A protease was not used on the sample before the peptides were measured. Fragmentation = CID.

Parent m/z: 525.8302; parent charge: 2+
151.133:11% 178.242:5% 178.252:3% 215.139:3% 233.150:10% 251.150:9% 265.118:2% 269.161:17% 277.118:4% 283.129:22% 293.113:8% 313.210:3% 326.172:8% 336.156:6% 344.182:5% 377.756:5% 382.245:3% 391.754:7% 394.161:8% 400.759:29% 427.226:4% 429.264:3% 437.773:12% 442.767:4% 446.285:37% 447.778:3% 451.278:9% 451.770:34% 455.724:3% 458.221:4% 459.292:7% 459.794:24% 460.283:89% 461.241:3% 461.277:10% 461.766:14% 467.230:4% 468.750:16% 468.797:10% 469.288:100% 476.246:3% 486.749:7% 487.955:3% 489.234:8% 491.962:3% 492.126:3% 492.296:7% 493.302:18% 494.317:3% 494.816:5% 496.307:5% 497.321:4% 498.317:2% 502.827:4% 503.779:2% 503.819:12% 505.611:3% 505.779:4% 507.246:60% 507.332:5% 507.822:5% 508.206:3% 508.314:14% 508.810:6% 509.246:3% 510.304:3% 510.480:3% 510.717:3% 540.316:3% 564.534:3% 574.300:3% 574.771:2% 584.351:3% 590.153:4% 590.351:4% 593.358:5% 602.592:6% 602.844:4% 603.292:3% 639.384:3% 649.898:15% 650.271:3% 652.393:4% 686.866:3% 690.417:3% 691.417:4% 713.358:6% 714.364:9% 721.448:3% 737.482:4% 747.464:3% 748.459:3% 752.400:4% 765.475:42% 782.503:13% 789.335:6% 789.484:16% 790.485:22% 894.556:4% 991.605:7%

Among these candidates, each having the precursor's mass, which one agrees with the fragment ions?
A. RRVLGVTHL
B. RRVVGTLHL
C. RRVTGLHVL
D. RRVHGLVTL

B, RRVVGTLHL.

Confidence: confident, 99%
What each peak is: 251.150 is y2-H2O, 269.161 is y2, 313.210 is b2, 382.245 is y3, 391.754 is b7++, 447.778 is y8++, 451.278 is b8-H2O++, 451.770 is b8-NH3++, 460.283 is b8++, 494.317 is b4-NH3, 540.316 is y5, 639.384 is y6, 652.393 is b6-NH3, 765.475 is b7-NH3, 782.503 is b7, 894.556 is y8